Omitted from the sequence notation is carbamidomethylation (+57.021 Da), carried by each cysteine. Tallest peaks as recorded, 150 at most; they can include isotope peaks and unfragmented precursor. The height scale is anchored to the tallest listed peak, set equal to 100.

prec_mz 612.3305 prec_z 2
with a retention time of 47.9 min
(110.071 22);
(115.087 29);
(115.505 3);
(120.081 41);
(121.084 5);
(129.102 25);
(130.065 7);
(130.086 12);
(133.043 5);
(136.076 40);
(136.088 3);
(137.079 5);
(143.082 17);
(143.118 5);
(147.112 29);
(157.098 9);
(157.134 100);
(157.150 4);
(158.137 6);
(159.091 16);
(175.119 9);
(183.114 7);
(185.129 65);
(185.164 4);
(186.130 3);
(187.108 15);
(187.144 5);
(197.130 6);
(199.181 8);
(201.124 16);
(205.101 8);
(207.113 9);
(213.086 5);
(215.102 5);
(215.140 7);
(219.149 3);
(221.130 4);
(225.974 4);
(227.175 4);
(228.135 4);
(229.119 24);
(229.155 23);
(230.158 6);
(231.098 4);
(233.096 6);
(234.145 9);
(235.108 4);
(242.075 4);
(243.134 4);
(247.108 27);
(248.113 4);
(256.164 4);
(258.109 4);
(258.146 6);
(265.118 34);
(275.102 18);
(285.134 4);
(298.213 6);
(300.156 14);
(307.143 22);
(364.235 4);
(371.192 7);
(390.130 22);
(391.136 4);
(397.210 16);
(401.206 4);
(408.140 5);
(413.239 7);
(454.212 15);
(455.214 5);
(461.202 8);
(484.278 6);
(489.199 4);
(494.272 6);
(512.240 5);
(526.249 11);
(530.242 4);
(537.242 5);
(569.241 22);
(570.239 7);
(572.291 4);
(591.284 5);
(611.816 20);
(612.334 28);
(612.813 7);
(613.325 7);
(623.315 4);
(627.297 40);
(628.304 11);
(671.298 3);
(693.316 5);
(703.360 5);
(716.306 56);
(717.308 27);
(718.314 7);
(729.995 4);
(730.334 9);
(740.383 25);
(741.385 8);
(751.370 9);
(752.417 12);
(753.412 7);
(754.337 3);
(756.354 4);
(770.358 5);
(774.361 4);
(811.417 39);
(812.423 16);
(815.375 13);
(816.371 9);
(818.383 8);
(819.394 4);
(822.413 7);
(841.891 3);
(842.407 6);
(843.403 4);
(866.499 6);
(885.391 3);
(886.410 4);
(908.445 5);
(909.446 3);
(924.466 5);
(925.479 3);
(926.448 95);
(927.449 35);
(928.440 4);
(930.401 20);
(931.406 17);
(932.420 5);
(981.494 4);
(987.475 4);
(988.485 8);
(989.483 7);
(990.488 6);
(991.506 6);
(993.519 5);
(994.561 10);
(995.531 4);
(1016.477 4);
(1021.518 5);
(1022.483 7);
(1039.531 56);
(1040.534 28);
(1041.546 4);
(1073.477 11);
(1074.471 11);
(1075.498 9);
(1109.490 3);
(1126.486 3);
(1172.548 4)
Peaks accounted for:
129.102  y1-H2O
130.086  y1-NH3
136.076  imm. Y
137.079  imm. Y+i
147.112  y1
157.134  a2
158.137  a2+i
185.129  b2
186.130  b2+i
234.145  y2
298.213  b3
300.156  internal-IDA
397.210  y3
401.206  internal-DAIT
413.239  b4
484.278  b5
526.249  y4
612.334  precursor²⁺
627.297  y5
628.304  y5+i
740.383  y6
741.385  y6+i
811.417  y7
812.423  y7+i
908.445  y8-H2O
909.446  y8-H2O+i
926.448  y8
927.449  y8+i
1021.518  y9-H2O
1039.531  y9
1040.534  y9+i
1041.546  y9+2i
Hits:
- ALIDAITEYSK	confident
Elemental formula: C55H90N12O19
Explained intensity: 42%
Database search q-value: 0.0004
Measured neutral mass: 1222.646 Da
Order not shown by the fragments: A1-L2

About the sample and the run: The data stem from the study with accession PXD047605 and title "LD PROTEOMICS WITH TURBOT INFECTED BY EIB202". Sample from Scophthalmus maximus. Sample conditions: material: liver lipid droplets; time: 48 hours post-injection; treatment: PBS injection (control). The protease here was trypsin. The spectra come from Q Exactive HF, and fragmentation was by HCD.